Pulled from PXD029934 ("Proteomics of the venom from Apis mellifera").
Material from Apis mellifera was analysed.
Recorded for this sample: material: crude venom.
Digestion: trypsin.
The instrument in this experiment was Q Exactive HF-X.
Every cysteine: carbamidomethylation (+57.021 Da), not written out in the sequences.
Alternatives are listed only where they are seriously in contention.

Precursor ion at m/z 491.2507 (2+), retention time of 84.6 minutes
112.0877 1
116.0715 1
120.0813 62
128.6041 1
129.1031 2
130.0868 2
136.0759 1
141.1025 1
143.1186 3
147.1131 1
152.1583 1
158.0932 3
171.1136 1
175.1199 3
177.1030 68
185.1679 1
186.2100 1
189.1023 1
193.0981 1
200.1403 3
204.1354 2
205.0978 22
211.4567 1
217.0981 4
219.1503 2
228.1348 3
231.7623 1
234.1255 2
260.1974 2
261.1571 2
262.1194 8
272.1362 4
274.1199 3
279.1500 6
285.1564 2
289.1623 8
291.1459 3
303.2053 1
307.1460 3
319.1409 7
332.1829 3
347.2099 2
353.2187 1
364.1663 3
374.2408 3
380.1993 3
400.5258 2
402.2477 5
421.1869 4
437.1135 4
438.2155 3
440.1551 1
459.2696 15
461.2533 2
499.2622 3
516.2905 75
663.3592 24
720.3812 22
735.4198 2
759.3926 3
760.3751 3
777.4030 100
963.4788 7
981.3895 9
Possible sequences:
1. GFGGFGGLGGR - 99%
PTMs: none | Calculated mass: 980.4828 Da | Backbone bonds with an ion: 8 of 10 | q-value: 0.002 | Protein match: Allergen Api m 6.03 / Api m 6.04 (P83563) | Species: Apis mellifera | Observed mass: 980.487 Da | Termini: one end was not made by the enzyme | Stretches of unproven order: G1-F2
Labelled peaks:
777.4030	y9+
516.2905	y6+
177.1030	a2+
120.0813	F immonium
663.3592	y7+
205.0978	b2+
720.3812	y8+
459.2696	y5+
289.1623	y3+
262.1194	b3+
319.1409	b4+
402.2477	y4+
272.1362	y3-NH3+
332.1829	y7++
143.1186	internal GL-CO
175.1199	y1+
291.1459	a4+
228.1348	internal GGL
158.0932	y1-NH3+
499.2622	y6-NH3+
760.3751	y9-NH3+
285.1564	internal GGLG
234.1255	a3+
112.0877	R-NH3 immonium
171.1136	internal GL